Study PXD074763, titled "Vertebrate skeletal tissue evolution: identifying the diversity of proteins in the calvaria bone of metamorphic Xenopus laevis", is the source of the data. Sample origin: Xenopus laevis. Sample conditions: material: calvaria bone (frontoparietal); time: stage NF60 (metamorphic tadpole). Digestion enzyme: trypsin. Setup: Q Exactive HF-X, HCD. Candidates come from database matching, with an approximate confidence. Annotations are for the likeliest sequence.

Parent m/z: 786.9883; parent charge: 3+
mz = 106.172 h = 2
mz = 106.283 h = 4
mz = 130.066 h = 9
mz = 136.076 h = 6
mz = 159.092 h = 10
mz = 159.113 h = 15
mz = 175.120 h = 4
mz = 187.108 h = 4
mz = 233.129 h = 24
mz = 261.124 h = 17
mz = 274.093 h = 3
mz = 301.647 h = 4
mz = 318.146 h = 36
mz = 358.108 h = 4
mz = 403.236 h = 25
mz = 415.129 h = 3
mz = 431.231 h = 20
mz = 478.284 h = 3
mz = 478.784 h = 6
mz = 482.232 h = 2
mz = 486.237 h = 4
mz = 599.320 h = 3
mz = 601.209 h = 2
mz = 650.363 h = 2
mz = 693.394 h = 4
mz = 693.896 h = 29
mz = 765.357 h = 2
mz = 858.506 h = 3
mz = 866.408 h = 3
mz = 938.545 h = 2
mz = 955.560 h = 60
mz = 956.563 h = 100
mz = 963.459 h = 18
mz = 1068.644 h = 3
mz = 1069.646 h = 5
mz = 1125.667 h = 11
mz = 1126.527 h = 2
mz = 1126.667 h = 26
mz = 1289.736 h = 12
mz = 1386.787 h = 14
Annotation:
mz,ion
136.076,immonium Y
159.092,immonium W
175.120,y1+
358.108,b3+
415.129,b4+
482.232,y8++
601.209,b5+
765.357,y6+
866.408,y7+
963.459,y8+
1126.527,y9+
Proposed peptides:
1) C(+39.99)DVGWSGEAC(+57.02)QYPTTC(+57.02)DLTR - low, 40%
Observed mass: 2357.943 Da